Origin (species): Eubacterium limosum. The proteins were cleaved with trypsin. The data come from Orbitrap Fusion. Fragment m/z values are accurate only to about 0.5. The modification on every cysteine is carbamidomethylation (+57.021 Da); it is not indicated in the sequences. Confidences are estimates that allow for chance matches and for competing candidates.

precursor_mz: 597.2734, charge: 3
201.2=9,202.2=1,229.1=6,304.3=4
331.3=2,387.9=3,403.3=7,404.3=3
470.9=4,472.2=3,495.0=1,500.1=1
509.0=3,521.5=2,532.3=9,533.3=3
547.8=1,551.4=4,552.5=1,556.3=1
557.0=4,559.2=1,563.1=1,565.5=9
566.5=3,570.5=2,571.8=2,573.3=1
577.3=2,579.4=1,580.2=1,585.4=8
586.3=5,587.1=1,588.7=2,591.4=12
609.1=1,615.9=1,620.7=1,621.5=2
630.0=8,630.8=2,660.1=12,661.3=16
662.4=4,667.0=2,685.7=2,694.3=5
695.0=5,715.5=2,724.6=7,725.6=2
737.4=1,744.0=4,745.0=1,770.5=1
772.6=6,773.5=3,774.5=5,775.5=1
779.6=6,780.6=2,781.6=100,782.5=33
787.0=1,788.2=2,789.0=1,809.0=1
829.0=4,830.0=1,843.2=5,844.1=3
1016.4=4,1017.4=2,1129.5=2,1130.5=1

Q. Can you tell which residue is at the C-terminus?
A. Arginine, written R.

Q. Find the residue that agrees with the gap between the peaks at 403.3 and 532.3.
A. The gap is 129.0, which matches glutamate (E), residue mass 129.0.

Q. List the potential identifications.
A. DINEFHEMLEEVER, 99%

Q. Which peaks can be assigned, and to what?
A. 201.2 is a2, 229.1 is b2, 304.3 is y2, 387.9 is y6++, 403.3 is y3, 532.3 is y4, 533.3 is y4 isotope, 565.5 is b9++, 630.0 is b10++, 660.1 is y10++, 661.3 is y5, 662.4 is y5 isotope, 694.3 is b11++, 724.6 is y11++, 744.0 is b12++, 774.5 is y6, 775.5 is y6 isotope, 781.6 is y12++, 829.0 is y13-H2O++, 1016.4 is b8, 1017.4 is b8 isotope, 1129.5 is b9, 1130.5 is b9 isotope